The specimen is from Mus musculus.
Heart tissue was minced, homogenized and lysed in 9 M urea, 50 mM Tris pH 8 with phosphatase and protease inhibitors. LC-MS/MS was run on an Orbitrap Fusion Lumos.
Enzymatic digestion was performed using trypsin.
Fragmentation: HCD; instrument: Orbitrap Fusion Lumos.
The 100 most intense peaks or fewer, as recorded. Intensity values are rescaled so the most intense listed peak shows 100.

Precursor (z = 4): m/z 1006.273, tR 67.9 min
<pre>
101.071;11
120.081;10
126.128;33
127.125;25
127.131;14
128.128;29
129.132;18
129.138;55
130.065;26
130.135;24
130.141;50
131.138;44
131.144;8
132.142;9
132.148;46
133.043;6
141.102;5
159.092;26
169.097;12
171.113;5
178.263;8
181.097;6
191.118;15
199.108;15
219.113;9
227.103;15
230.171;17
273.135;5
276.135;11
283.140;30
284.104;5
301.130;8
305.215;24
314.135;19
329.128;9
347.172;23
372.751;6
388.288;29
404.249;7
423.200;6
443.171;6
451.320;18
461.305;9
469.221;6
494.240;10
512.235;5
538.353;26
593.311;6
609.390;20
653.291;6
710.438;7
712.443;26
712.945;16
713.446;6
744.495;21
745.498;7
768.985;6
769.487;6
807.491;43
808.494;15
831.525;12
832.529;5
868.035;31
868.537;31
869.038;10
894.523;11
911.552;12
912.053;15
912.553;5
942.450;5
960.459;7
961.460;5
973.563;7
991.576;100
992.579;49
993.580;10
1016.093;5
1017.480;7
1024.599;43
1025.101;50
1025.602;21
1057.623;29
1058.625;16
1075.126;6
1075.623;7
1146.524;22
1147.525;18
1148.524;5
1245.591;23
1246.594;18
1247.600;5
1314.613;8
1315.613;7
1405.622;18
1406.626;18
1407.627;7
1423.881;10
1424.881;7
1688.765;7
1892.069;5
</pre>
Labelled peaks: 451.320 is y1, 538.353 is y2, 609.390 is y3, 710.438 is y4, 807.491 is y5, 404.249 is y5^2, 894.523 is y6, 991.576 is y7, 1423.881 is y8, 712.443 is y8^2, 768.985 is y9^2, 868.035 is y11^2, 911.552 is y12^2, 1024.599 is y14^2, 1075.126 is y15^2, 219.113 is b2, 347.172 is b3, 494.240 is b4, 593.311 is b5, 960.459 is b8, 1017.480 is b9, 1146.524 is b10, 1245.591 is b11, 1405.622 is b12, 973.563 is y7-H2O, 942.450 is b8-H2O, 191.118 is a2, 141.102 is internal PA-CO, 169.097 is internal PA, 171.113 is internal TP-CO, 181.097 is internal TP-H2O, 199.108 is internal TP, 227.103 is internal PE, 273.135 is internal NW-CO, 276.135 is internal FQ, 283.140 is internal PAN, 301.130 is internal NW, 314.135 is internal PES, 329.128 is internal C(cam)PA, 423.200 is internal FQF, 443.171 is internal C(cam)PAN, 469.221 is internal PANW, 512.235 is internal PESPT, 744.495 is internal PTIK(tmtpro), 101.071 is immonium Q, 120.081 is immonium F, 133.043 is immonium C(cam), 159.092 is immonium W, 305.215 is tag ion, 126.128 is reporter, 127.125 is reporter, 127.131 is reporter, 128.128 is reporter, 129.132 is reporter, 129.138 is reporter, 130.135 is reporter, 130.141 is reporter, 131.138 is reporter, 131.144 is reporter, 132.142 is reporter, 132.148 is reporter, 712.945 is y8^2+i, 713.446 is y8^2+2i, 745.498 is internal PTIK(tmtpro)+i, 769.487 is y9^2+i, 808.494 is y5+i, 868.537 is y11^2+i, 869.038 is y11^2+2i, 912.053 is y12^2+i, 912.553 is y12^2+2i, 961.460 is b8+i, 992.579 is y7+i, 993.580 is y7+2i, 1025.101 is y14^2+i, 1025.602 is y14^2+2i, 1075.623 is y15^2+i, 1147.525 is b10+i, 1148.524 is b10+2i, 1246.594 is b11+i, 1247.600 is b11+2i, 1406.626 is b12+i, 1407.627 is b12+2i, 1424.881 is y8+i
Proposed sequence: AFQFVETHGEVC(cam)PANWTPESPTIK(tmtpro)PSPTASK(tmtpro)
Probability: 0.99
Modified residues: carbamidomethylation on C12, a TMTpro tag on K24 and a TMTpro tag on K31
Chemical formula: C169[13C]14H279N41[15N]4O54S
Share of listed intensity explained: 88%
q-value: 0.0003
Measured neutral mass: 4021.063 Da